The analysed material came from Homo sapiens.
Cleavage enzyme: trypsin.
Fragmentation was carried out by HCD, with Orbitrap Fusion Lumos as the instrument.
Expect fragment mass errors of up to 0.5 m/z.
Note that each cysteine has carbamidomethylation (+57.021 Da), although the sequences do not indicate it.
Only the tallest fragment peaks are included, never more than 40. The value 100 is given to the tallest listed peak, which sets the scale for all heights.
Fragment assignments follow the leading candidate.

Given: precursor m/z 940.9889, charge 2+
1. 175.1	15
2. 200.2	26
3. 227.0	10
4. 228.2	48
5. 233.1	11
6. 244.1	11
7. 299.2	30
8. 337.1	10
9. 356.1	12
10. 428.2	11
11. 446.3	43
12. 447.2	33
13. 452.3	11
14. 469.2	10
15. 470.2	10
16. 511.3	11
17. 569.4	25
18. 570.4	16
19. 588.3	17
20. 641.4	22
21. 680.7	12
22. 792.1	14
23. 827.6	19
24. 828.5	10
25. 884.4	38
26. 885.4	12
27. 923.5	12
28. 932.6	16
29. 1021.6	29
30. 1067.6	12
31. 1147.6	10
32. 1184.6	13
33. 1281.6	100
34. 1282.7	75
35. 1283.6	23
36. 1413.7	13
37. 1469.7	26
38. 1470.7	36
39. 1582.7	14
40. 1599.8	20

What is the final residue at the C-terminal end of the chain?
Arginine (R).

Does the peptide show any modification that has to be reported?
No modifications to list.

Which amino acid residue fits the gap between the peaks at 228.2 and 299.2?
That is a gap of 71.0, so it matches alanine (A) (residue mass 71.0).

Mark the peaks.
175.1 -> y1, 200.2 -> a2, 228.2 -> b2, 299.2 -> b3, 452.3 -> b5-NH3, 469.2 -> b5, 511.3 -> y9 2+, 569.4 -> y5, 641.4 -> y11 2+, 792.1 -> y14 2+, 827.6 -> y7 or y15 2+, 884.4 -> y8, 885.4 -> y8 M+1, 1021.6 -> y9, 1184.6 -> y10, 1281.6 -> y11, 1282.7 -> y11 M+1, 1469.7 -> y13, 1582.7 -> y14

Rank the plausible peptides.
NLALGMPYHGEEPLALR
Reliability: very strong, 99%
Also possible: none in contention

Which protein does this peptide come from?
Isoform 2 of Spectrin beta chain, erythrocytic (SPTB, P11277-2), residues 2223 to 2239.

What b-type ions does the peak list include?
b2, b3 and b5.

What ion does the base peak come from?
m/z 1281.6 corresponds to y11, i.e. the last 11 residues (PYHGEEPLALR), charge 1+.

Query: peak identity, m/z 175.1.
You are looking at y1 at m/z 175.1, which corresponds to the last residue (R), charge 1+.